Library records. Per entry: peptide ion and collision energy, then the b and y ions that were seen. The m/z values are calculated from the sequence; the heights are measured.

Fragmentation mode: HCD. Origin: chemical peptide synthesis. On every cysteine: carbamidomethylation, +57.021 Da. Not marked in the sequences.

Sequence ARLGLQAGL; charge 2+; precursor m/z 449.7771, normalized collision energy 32
132.102 86 y1
189.123 100 y2
228.146 10 b2
256.171 5 b5^2
260.160 14 y3
320.200 20 b6^2
341.230 2 b3
355.719 8 b7^2
384.230 1 b8^2
388.219 1 y4
398.251 16 b4
511.335 54 b5
639.394 99 b6
710.431 34 b7
767.452 48 b8

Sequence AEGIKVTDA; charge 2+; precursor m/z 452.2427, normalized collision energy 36
201.087 100 b2
205.082 39 y2
258.108 44 b3
306.130 11 y3
371.193 8 b4
405.198 6 y4
533.293 53 y5
598.356 11 b6
646.377 6 y6
699.404 6 b7
703.398 28 y7
814.430 8 b8

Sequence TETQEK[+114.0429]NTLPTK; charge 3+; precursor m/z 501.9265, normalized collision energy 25
147.113 7 y1
231.098 55 b2
248.160 6 y2
332.145 4 b3
345.213 82 y3
416.196 5 b6^2
458.297 15 y4
460.204 3 b4
473.217 3 b7^2
522.788 6 y8^2
523.741 5 b8^2
559.345 18 y5
586.817 5 y9^2
589.246 7 b5
637.341 100 y10^2
673.388 25 y6
701.862 9 y11^2
831.384 2 b6
915.526 3 y7
1044.568 6 y8
1046.475 1 b8

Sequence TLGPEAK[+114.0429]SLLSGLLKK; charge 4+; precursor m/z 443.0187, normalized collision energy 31
147.113 16 y1
215.139 35 b2
272.160 3 b3
275.208 13 y2
279.702 4 y5^2
323.218 18 y6^2
369.213 3 b4
379.760 20 y7^2
388.292 15 y3
424.606 3 y11^3
436.302 6 y8^2
479.818 16 y9^2
499.971 31 y13^3
501.376 6 y4
518.979 20 y14^3
558.397 35 y5
569.293 3 b6
600.887 11 y10^2
636.406 13 y11^2
645.429 100 y6
700.927 11 y12^2
749.454 6 y13^2
758.513 41 y7
777.964 5 y14^2
871.598 5 y8
958.630 10 y9

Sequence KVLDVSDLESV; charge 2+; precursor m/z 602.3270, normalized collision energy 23
118.086 17 y1
205.118 96 y2
228.171 2 b2
334.161 8 y3
341.255 7 b3
379.208 1 b7^2
435.750 5 b8^2
447.245 2 y4
456.282 6 b4
500.271 15 b9^2
543.787 20 b10^2
555.350 25 b5
562.272 2 y5
642.382 6 b6
649.304 8 y6
748.372 2 y7
757.409 19 b7
863.399 2 y8
870.493 30 b8
976.483 1 y9
999.536 100 b9
1086.568 23 b10

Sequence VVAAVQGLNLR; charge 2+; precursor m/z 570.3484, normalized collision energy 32
175.119 11 y1
199.144 36 b2
270.181 31 b3
288.203 3 y2
341.218 25 b4
402.246 6 y3
515.330 4 y4
572.352 46 y5
700.410 66 y6
799.478 48 y7
870.516 33 y8
941.553 100 y9
1040.621 4 y10

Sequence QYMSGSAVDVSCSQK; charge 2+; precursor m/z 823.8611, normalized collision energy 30
147.113 3 y1
275.171 1 y2
292.129 22 b2
362.203 6 y3
423.170 14 b3
510.202 1 b4
522.234 9 y4
609.266 31 y5
708.334 14 y6
725.292 1 b7
823.361 100 y7
824.361 59 b8
922.430 26 y8
993.467 22 y9
1080.499 15 y10
1137.521 24 y11
1224.552 37 y12
1355.593 31 y13
1518.656 2 y14

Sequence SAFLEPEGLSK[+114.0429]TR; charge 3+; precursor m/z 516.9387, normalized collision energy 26
159.076 22 b2
175.119 2 y1
276.167 4 y2
303.172 4 y4^2
306.145 15 b3
359.714 2 y5^2
388.225 2 y6^2
419.229 4 b4
452.746 1 y7^2
501.272 100 y8^2
518.305 7 y3
548.271 5 b5
565.794 23 y9^2
605.337 30 y4
622.336 16 y10^2
695.870 32 y11^2
718.421 3 y5
731.388 1 y12^2
775.442 12 y6
831.388 5 b8
904.485 3 y7
1001.537 26 y8
1130.580 3 y9

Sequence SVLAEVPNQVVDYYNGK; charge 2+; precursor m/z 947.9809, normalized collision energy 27
187.108 10 b2
204.134 3 y2
300.192 18 b3
318.177 5 y3
371.229 12 b4
481.241 7 y4
500.271 25 b5
599.340 9 b6
644.304 9 y5
648.815 12 y11^2
698.349 6 y12^2
759.331 11 y6
858.399 9 y7
957.468 5 y8
1085.526 2 y9
1199.569 3 y10
1296.622 100 y11
1395.690 13 y12
1524.733 6 y13
1595.770 4 y14

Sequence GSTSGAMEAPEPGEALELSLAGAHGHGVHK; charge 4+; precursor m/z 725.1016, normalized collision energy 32
145.061 3 b2
147.113 13 y1
284.172 14 y2
440.262 6 y4
485.752 6 y10^2
585.810 19 y12^2
627.331 71 y19^3
634.342 21 y6
642.352 23 y13^2
702.696 6 y21^3
706.873 29 y14^2
721.282 5 b8
726.375 6 y22^3
763.415 30 y15^2
771.401 16 y7
792.319 16 b9
798.934 31 y16^2
863.455 11 y17^2
891.966 19 y18^2
899.459 27 y9
940.492 100 y19^2
970.497 26 y10
1018.415 6 b11
1053.540 27 y21^2
1083.581 6 y11
1170.613 17 y12
1283.697 5 y13